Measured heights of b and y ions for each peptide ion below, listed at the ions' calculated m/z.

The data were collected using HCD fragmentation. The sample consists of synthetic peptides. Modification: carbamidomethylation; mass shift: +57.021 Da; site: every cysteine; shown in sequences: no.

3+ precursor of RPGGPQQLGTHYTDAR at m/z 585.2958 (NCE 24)
754.866 ... 100.00 "b14++"
246.156 ... 71.00 "y2+"
565.297 ... 10.90 "b11++"
625.294 ... 9.52 "y5+"
920.422 ... 6.02 "y8+"
646.828 ... 5.96 "b12++"
381.680 ... 5.87 "y6++"
361.191 ... 5.14 "b7++"
721.374 ... 5.04 "b7+"
992.527 ... 4.48 "b10+"
799.390 ... 4.29 "y15++"
762.353 ... 4.17 "y6+"
462.231 ... 3.63 "y4+"
834.458 ... 3.20 "b8+"
460.715 ... 3.19 "y8++"
417.733 ... 2.94 "b8++"
446.243 ... 2.49 "b9++"
593.315 ... 2.49 "b6+"
891.480 ... 2.35 "b9+"
432.204 ... 2.18 "y7++"
863.401 ... 2.11 "y7+"
581.286 ... 1.94 "y10++"
697.352 ... 1.91 "b13++"
175.119 ... 1.65 "y1+"
496.767 ... 1.64 "b10++"
517.257 ... 1.45 "y9++"
254.161 ... 1.45 "b2+"
790.384 ... 1.29 "b15++"
1033.506 ... 1.17 "y9+"
297.161 ... 1.01 "b6++"
750.863 ... 0.89 "y14++"
368.204 ... 0.75 "b4+"

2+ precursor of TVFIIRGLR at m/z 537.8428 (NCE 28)
201.123 ... 100.00 "b2+"
175.119 ... 99.17 "y1+"
437.785 ... 50.88 "y7++"
900.567 ... 48.66 "b8+"
348.192 ... 28.61 "b3+"
345.224 ... 24.87 "y3+"
874.562 ... 23.22 "y7+"
487.319 ... 12.79 "y8++"
461.276 ... 12.20 "b4+"
614.410 ... 10.33 "y5+"
727.494 ... 8.80 "y6+"
501.326 ... 7.92 "y4+"
364.250 ... 6.46 "y6++"
787.482 ... 4.81 "b7+"
288.203 ... 3.82 "y2+"
251.166 ... 3.69 "y4++"

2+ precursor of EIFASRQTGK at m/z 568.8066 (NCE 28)
894.479 ... 100.00 "y8+"
447.743 ... 97.22 "y8++"
747.411 ... 50.88 "y7+"
243.134 ... 39.23 "b2+"
676.374 ... 32.69 "y6+"
504.285 ... 26.42 "y9++"
204.134 ... 15.65 "y2+"
390.202 ... 10.75 "b3+"
990.500 ... 10.36 "b9+"
933.479 ... 9.81 "b8+"
147.113 ... 8.40 "y1+"
305.182 ... 7.51 "y3+"
589.342 ... 7.14 "y5+"
374.209 ... 5.71 "y7++"
832.431 ... 5.49 "b7+"
433.241 ... 3.43 "y4+"
704.373 ... 3.40 "b6+"
461.239 ... 2.45 "b4+"
548.271 ... 1.82 "b5+"
338.690 ... 1.38 "y6++"

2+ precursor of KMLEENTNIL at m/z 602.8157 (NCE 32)
960.445 ... 100.00 "b8+"
132.102 ... 29.64 "y1+"
846.403 ... 29.61 "b7+"
245.186 ... 24.04 "y2+"
745.355 ... 18.92 "b6+"
631.312 ... 15.53 "b5+"
1073.530 ... 12.10 "b9+"
373.227 ... 11.48 "b3+"
502.269 ... 9.22 "b4+"

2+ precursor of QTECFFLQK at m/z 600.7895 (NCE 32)
535.324 ... 100.00 "y4+"
388.255 ... 91.11 "y3+"
147.113 ... 88.09 "y1+"
682.392 ... 82.23 "y5+"
275.171 ... 78.42 "y2+"
842.423 ... 64.21 "y6+"
971.466 ... 43.92 "y7+"
359.156 ... 30.93 "b3+"
230.114 ... 23.38 "b2+"
1072.513 ... 19.45 "y8+"
421.715 ... 11.74 "y6++"
1054.466 ... 4.82 "b8+"
666.255 ... 2.89 "b5+"
926.408 ... 2.78 "b7+"
813.324 ... 2.25 "b6+"
519.187 ... 1.82 "b4+"
341.700 ... 0.82 "y5++"

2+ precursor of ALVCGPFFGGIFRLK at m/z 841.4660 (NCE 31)
1238.704 ... 100.00 "y11+"
185.128 ... 92.33 "b2+"
790.493 ... 82.23 "y7+"
1181.683 ... 77.83 "y10+"
699.871 ... 74.17 "y12++"
1398.735 ... 72.71 "y12+"
749.405 ... 49.90 "y13++"
284.197 ... 41.63 "b3+"
937.562 ... 40.19 "y8+"
619.856 ... 30.00 "y11++"
591.345 ... 25.29 "y10++"
733.472 ... 18.13 "y6+"
563.366 ... 17.18 "y4+"
1497.803 ... 12.88 "y13+"
147.113 ... 10.88 "y1+"
1084.630 ... 10.40 "y9+"
805.947 ... 10.06 "y14++"
416.298 ... 9.80 "y3+"
444.228 ... 7.75 "b4+"
501.249 ... 7.70 "b5+"
260.197 ... 5.72 "y2+"
676.450 ... 3.36 "y5+"
1422.735 ... 3.19 "b13+"
949.460 ... 3.10 "b9+"
892.439 ... 3.09 "b8+"
469.285 ... 2.57 "y8++"

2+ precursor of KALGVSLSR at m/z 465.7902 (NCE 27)
731.441 ... 100.00 "y7+"
802.478 ... 91.99 "y8+"
618.357 ... 70.41 "y6+"
462.267 ... 30.37 "y4+"
200.139 ... 17.66 "b2+"
313.223 ... 13.10 "b3+"
561.336 ... 12.79 "y5+"
469.313 ... 9.99 "b5+"
175.119 ... 5.73 "y1+"
370.245 ... 3.10 "b4+"
375.235 ... 3.09 "y3+"
366.224 ... 2.54 "y7++"
262.151 ... 2.01 "y2+"
756.461 ... 1.48 "b8+"
669.429 ... 1.11 "b7+"
556.345 ... 0.98 "b6+"
401.743 ... 0.37 "y8++"

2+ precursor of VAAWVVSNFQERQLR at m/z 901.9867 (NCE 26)
572.363 ... 100.00 "y4+"
175.119 ... 90.77 "y1+"
527.298 ... 67.33 "b5+"
428.229 ... 60.06 "b4+"
1628.854 ... 37.23 "b14+"
626.366 ... 29.88 "b6+"
242.150 ... 24.77 "b3+"
1231.611 ... 24.77 "b11+"
416.262 ... 23.41 "y3+"
816.934 ... 18.13 "y13++"
171.113 ... 13.32 "b2+"
288.203 ... 11.53 "y2+"
1102.568 ... 11.36 "b10+"
852.452 ... 10.44 "y14++"
1515.770 ... 10.22 "b13+"
781.415 ... 9.94 "y12++"
974.509 ... 9.59 "b9+"
1177.607 ... 8.75 "y9+"
713.398 ... 8.42 "b7+"

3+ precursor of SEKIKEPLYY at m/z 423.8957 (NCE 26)
182.081 ... 100.00 "y1+"
463.271 ... 42.41 "b8++"
544.803 ... 30.88 "b9++"
217.082 ... 16.15 "b2+"
345.145 ... 15.15 "y2+"
458.261 ... 9.08 "b4+"
406.729 ... 7.98 "b7++"
715.398 ... 5.12 "b6+"
925.535 ... 4.32 "b8+"
345.177 ... 2.12 "b3+"
527.303 ... 1.95 "y8++"
586.356 ... 1.67 "b5+"
812.451 ... 1.31 "b7+"

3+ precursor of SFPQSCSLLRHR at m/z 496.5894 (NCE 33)
627.330 ... 100.00 "y10++"
514.775 ... 31.30 "y8++"
578.804 ... 30.86 "y9++"
175.119 ... 12.66 "y1+"
235.108 ... 5.95 "b2+"
471.259 ... 5.55 "y7++"
312.178 ... 2.43 "y2+"
657.325 ... 1.60 "b11++"
700.864 ... 0.85 "y11++"
1028.542 ... 0.72 "y8+"
391.243 ... 0.71 "y6++"